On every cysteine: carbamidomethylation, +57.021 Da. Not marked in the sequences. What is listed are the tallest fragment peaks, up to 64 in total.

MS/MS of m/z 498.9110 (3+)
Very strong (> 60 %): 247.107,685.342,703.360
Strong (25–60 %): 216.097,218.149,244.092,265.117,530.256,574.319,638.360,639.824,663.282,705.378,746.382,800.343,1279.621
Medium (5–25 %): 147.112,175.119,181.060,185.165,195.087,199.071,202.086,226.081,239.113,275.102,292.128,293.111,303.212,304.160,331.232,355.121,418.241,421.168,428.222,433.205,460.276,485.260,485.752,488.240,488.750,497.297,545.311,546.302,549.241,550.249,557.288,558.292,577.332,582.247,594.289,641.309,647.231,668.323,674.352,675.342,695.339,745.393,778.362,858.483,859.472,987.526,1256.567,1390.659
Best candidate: SQYEQLAEQN(deam)RK, probability 90%
Mods: deamidation on N10
Monoisotopic mass: 1493.7110 Da
Precursor mass error: +0.1 ppm
Matched intensity: 20%
Protein: Keratin, type I cytoskeletal 10 (KRT10, P13645)
Position in protein: 323-334
Organism: Homo sapiens
Residues the ladder does not order: S1-Q2, Y3-E4
Fragment matches:
y1	147.112
b2-17	199.071
b2	216.097
y2	303.212
y3	418.241
y8-18^2+	485.260
y8-17^2+	485.752
y4	546.302
y5	675.342
y11-18^2+	695.339
y6	746.382
y7	859.472
y8	987.526
y10	1279.621
y11-17	1390.659

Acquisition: The sample was sourced from Homo sapiens. Observational proteomic study comparing podocyte proteins in laser-microdissected glomeruli from kidney biopsies of adults with minimal change disease and primary focal segmental glomerulosclerosis against membranous nephropathy (proteinuric control) and time-zero kidney transplant biopsies (nonproteinuric control). Each case was processed and analysed separately by label-free LC-MS/MS. Conditions of this sample: material: kidney glomeruli (laser-microdissected, FFPE biopsy); clinical group: control (time zero kidney transplant). The protein sample was treated with trypsin for digestion. MS/MS acquired on Q Exactive.